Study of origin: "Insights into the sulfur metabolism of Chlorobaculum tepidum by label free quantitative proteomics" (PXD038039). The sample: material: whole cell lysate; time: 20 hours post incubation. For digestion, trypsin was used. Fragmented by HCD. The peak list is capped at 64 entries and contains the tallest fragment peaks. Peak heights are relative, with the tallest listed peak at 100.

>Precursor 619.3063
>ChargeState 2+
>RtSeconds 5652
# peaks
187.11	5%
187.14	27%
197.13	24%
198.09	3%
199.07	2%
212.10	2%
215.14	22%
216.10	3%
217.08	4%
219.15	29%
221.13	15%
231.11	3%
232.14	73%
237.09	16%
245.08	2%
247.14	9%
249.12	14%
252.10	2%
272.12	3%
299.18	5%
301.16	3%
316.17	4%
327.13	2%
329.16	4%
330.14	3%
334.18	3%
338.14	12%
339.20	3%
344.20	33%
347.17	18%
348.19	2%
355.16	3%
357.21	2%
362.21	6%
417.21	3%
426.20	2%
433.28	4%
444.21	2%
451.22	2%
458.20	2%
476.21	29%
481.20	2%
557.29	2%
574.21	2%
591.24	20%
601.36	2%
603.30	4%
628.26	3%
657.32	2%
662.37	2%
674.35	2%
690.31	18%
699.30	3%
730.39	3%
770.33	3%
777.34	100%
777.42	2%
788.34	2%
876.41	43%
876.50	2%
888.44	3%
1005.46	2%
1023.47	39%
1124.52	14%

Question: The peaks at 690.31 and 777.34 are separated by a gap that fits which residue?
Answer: Observed difference: 87.03. Matching residue: serine (S). Residue mass: 87.03.

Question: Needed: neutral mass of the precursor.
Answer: Subtract 1.00728 from the m/z and multiply the result by 2: 1236.598 Da.

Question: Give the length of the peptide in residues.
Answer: It has 11 residues.

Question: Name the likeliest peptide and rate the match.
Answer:
1) ITFVSVDEN[Deamidated]GR (confidence 99%)

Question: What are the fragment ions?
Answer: VS internal (187.11); a2 (187.14); b2-H2O (197.13); b2 (215.14); DE-CO internal (217.08); FV-CO internal (219.15); TF-CO internal (221.13); TF-H2O internal (231.11); y2 (232.14); DE internal (245.08); FV internal (247.14); TF internal (249.12); FVS-H2O internal (316.17); y3-H2O (329.16); y3-NH3 (330.14); FVS internal (334.18); b3-H2O (344.20); y3 (347.17); TFV internal (348.19); b3 (362.21); y4-H2O (458.20); y4 (476.21); y5-NH3 (574.21); y5 (591.24); y6 (690.31); y7 (777.34); y8 (876.41); y9-H2O (1005.46); y9 (1023.47); y10 (1124.52)

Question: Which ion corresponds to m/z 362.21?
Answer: The m/z 362.21 peak is b3, meaning the first 3 residues (ITF), charge 1+.